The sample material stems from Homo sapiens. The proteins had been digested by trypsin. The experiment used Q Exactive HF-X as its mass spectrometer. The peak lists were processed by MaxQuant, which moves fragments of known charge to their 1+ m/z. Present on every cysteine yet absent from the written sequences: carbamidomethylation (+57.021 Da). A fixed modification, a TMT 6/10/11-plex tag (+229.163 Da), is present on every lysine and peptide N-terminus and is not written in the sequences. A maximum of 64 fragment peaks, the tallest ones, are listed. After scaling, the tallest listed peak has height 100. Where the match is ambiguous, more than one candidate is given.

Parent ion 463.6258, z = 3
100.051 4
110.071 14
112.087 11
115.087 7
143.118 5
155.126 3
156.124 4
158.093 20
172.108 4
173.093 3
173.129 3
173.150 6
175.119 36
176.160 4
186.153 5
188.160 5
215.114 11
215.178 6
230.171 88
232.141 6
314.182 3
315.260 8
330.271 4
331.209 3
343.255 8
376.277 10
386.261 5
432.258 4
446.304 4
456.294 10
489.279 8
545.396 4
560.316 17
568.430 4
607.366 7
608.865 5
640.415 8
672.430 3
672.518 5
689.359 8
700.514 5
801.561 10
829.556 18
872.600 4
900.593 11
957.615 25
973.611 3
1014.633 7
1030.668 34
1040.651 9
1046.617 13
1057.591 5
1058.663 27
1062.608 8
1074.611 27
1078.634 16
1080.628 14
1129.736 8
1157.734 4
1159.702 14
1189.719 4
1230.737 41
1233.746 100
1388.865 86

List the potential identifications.
LKEAGTVGR
Estimated confidence: secure

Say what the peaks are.
175.12,y1
232.14,y2
331.21,y3
432.26,y4
489.28,y5
560.32,y6
689.36,y7
1046.62,y8
343.26,b1
700.51,b2
829.56,b3
900.59,b4
957.62,b5
1058.66,b6
1157.73,b7
158.09,y1-NH3
215.11,y2-NH3
314.18,y3-NH3
1040.65,b6-H2O
315.26,a1
672.52,a2
801.56,a3
872.60,a4
1030.67,a6
1129.74,a7
1388.87,prec
112.09,immonium R-NH3
230.17,intact tag

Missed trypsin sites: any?
1 left uncut: after K2.